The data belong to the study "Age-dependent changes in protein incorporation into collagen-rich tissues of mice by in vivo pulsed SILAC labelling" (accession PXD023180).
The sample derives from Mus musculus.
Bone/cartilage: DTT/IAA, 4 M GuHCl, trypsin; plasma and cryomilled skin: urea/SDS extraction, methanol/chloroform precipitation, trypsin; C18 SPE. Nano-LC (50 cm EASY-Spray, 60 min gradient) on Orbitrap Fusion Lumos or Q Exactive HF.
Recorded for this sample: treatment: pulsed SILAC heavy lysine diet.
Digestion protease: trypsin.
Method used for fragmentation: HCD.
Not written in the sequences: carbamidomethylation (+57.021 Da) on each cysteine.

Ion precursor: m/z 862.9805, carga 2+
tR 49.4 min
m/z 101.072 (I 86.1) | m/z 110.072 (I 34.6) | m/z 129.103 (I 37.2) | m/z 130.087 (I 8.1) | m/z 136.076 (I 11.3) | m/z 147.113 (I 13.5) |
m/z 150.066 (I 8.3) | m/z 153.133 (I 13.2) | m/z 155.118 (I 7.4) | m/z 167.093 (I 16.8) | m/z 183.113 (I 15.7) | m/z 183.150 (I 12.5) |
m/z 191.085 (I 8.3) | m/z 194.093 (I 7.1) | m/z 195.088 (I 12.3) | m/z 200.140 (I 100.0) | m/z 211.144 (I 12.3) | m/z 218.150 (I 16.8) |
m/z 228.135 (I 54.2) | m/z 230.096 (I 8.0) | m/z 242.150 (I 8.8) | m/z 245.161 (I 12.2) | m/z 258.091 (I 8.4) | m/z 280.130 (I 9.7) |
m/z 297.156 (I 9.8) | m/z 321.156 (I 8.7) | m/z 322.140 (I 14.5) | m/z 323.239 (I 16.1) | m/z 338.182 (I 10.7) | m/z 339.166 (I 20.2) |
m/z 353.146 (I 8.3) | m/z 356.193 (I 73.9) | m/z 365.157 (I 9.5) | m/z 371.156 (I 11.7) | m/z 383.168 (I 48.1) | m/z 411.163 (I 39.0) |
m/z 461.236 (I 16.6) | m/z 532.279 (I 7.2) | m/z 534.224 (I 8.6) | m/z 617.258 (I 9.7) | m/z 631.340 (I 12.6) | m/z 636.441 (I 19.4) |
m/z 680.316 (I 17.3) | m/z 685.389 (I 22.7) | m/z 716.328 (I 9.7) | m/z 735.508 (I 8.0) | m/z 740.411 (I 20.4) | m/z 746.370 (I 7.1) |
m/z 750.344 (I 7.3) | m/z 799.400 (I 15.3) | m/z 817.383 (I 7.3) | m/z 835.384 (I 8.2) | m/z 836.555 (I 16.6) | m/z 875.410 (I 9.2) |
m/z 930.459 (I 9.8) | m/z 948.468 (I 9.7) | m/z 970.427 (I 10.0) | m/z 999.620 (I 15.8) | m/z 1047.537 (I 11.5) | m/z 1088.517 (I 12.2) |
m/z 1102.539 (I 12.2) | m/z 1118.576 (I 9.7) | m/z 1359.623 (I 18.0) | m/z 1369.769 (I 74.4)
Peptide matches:
  NLQPGSEYTVTLVAVK[Label:13C(6)] - high
Formula: C71[13C]6H127N19O25
Monoisotopic mass: 1723.9452 Da
Precursor error: +0.7 ppm
Share of listed intensity explained: 49%
Bond coverage: 8 of 15
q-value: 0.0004
Protein match: Fibronectin (Fn1, P11276)
Taxon: Mus musculus
Marked peaks:
101.072 → immonium Q
136.076 → immonium Y
153.133 → y1
200.140 → a2
228.135 → b2
323.239 → y3
338.182 → b3-H2O
339.166 → b3-NH3
356.193 → b3
371.156 → PGSE internal
534.224 → PGSEY internal
636.441 → y6
685.389 → y13(2+)
735.508 → y7
740.411 → y14-H2O(2+)
836.555 → y8
999.620 → y9
1369.769 → y13